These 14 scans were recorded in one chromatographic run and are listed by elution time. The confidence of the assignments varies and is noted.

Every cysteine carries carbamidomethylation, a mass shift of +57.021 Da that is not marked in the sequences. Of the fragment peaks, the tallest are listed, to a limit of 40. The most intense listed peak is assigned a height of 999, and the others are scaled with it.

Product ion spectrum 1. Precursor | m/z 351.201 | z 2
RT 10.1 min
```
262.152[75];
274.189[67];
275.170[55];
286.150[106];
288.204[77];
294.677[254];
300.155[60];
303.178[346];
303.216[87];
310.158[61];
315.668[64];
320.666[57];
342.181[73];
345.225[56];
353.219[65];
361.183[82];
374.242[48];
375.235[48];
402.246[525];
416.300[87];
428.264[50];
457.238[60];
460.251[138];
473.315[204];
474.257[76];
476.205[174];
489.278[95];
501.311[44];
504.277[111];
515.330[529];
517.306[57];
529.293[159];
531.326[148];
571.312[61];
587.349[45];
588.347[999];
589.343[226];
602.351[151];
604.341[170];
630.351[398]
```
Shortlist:
* AIDGAVR: 0.15
* ALDGAVR: 0.15
Fragment annotation (top candidate): y2 at 274.189, b3 at 300.155, y3 at 345.225, y4 at 402.246, y6 at 630.351

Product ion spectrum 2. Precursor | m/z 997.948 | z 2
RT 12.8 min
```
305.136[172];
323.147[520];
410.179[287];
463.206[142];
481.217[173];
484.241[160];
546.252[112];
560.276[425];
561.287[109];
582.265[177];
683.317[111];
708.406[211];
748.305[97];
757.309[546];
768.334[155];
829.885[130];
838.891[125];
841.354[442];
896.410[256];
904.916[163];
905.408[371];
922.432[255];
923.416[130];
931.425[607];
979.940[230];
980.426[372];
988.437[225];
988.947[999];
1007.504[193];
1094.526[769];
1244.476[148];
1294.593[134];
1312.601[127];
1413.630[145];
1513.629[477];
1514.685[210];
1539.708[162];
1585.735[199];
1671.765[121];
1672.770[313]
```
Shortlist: unknown

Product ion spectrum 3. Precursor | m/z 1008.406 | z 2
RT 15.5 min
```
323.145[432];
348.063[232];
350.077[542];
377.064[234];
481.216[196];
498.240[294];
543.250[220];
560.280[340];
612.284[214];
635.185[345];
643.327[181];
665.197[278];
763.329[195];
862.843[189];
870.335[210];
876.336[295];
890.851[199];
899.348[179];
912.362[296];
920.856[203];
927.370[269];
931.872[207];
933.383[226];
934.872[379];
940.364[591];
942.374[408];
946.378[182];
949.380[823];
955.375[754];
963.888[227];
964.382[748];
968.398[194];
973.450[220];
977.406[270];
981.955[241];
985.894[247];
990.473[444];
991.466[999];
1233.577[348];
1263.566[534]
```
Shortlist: not identified

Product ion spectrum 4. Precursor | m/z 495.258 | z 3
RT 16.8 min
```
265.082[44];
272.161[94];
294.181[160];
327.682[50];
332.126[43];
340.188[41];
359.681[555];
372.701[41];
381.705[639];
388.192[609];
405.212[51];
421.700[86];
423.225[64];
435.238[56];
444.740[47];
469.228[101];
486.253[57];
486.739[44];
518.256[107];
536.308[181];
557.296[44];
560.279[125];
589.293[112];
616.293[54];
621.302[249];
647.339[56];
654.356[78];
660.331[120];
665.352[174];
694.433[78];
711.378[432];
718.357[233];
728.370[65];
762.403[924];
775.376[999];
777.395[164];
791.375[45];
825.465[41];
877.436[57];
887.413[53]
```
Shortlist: no confident match
Several fragments fit a peptide of similar m/z: NDPELEFK [z=2] - y2 at 294.181, y3 at 423.225, y4 at 536.308, y5 at 665.352, y6 at 762.403, y7 at 877.436

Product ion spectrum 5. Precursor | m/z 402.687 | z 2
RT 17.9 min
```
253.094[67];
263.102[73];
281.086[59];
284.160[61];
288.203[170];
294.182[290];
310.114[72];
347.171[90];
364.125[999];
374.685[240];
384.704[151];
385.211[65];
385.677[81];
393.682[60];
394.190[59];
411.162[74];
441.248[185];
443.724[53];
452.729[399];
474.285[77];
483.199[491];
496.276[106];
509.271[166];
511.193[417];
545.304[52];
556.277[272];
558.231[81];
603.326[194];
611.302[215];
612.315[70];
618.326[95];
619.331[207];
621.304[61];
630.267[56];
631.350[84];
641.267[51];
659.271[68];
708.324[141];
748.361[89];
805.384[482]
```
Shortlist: unassigned

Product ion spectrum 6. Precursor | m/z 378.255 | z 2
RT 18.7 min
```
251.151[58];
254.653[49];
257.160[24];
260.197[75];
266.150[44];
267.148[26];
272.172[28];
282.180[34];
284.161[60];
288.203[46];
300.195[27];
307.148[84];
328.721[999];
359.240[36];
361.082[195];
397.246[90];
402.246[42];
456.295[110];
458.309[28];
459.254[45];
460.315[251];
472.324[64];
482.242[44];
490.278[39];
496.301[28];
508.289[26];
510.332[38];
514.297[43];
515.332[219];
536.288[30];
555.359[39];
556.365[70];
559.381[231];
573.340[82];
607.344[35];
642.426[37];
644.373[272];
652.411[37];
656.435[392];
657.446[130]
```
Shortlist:
* VPVSILK: 0.65
Fragment annotation: y2 at 260.197, PVS-H2O internal at 266.150, PVS internal at 284.161, y6++ at 328.721, PVSI internal at 397.246, y4 at 460.315, PVSIL internal at 510.332, y5 at 559.381, y6 at 656.435

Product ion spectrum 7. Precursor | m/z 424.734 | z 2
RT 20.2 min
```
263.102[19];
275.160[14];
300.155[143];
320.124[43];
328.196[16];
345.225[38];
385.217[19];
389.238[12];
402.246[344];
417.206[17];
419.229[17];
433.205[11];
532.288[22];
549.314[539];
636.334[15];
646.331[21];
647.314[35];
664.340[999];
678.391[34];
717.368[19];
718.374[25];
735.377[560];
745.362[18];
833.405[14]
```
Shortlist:
* LADFGLGR: 0.95
Fragment annotation: DF internal at 263.102, y5++ at 275.160, b3 at 300.155, DFG internal at 320.124, y3-NH3 at 328.196, y3 at 345.225, y4-NH3 at 385.217, y4 at 402.246, DFGL internal at 433.205, y5-NH3 at 532.288, y5 at 549.314, y6-H2O at 646.331, y6-NH3 at 647.314, y6 at 664.340, y7-H2O at 717.368, y7 at 735.377

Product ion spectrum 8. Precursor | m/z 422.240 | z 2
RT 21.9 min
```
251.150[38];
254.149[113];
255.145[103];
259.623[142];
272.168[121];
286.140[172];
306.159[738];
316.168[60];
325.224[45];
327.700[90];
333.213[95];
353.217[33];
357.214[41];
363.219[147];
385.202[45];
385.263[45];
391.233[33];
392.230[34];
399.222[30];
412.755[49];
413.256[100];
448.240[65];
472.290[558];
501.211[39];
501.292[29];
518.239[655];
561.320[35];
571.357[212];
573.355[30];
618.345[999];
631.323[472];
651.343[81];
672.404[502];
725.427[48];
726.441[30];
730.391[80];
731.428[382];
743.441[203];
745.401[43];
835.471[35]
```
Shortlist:
* LVIPDMR: 0.70
Fragment annotation: y4++ at 259.623, y2 at 306.159, y5++ at 316.168, y4-NH3 at 501.211, y4 at 518.239, y5 at 631.323, y6 at 730.391
Another precursor seems to contribute: LLGLDVSK [z=2] - y3 at 333.213, y4 at 448.240, y5 at 561.320, y6 at 618.345, y7 at 731.428

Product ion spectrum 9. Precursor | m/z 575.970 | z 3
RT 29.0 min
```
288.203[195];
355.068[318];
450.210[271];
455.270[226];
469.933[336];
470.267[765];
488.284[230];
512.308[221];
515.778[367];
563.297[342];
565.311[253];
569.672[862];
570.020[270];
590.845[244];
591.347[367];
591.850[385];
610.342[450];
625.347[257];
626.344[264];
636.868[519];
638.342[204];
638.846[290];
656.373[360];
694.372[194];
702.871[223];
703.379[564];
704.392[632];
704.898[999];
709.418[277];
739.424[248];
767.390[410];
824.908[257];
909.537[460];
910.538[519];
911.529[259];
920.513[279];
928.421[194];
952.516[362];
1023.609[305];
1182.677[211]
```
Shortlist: not identified

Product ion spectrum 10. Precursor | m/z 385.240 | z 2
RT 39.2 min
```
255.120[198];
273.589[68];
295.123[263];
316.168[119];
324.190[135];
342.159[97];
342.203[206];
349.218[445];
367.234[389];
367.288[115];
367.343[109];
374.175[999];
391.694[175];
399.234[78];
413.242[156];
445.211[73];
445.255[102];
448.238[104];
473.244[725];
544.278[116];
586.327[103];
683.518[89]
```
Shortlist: no reliable match

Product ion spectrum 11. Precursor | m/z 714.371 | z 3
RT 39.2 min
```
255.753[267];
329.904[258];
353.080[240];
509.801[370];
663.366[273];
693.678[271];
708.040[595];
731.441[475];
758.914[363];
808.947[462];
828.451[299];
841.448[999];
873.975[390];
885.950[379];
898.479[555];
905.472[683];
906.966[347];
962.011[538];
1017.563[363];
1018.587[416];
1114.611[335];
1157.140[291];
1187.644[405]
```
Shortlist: unassigned

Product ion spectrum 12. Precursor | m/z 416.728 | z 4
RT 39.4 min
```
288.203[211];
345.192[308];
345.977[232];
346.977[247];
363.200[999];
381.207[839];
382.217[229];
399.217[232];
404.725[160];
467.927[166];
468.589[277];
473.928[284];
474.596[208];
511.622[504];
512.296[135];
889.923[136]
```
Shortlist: unidentified

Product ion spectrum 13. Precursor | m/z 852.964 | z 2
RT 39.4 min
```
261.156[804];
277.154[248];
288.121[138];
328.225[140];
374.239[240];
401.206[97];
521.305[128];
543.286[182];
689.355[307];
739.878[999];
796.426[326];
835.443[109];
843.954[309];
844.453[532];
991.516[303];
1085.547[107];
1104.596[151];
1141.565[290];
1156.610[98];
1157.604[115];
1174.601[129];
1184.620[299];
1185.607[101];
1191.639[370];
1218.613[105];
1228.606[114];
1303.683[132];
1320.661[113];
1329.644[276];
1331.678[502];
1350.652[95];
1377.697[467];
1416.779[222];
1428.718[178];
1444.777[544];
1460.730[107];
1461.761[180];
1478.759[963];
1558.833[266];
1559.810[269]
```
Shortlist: no peptide assigned

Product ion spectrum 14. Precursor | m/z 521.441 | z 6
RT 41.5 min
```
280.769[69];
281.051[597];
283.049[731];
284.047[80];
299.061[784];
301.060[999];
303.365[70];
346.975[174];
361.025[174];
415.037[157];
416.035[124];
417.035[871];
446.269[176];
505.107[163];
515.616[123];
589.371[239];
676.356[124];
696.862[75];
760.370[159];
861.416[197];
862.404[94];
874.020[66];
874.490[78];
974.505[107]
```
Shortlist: unknown

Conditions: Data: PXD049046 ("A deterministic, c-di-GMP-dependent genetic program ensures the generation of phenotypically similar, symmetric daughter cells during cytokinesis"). The origin of the sample is Myxococcus xanthus. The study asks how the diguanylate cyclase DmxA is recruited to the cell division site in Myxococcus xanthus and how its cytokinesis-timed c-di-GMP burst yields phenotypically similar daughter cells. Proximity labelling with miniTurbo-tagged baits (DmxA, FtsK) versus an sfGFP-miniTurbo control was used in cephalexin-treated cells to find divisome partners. Recorded for this sample: material: cells; treatment: biotin 100 µM and cephalexin 35 µg/ml; time: 4 h; medium: 1% CTT liquid medium; extract: streptavidin enrichment of biotinylated proteins, on-bead tryptic digest. Digestion of the proteins employed trypsin. The peptide ions were fragmented by HCD; the mass spectrometer was Orbitrap Exploris 480.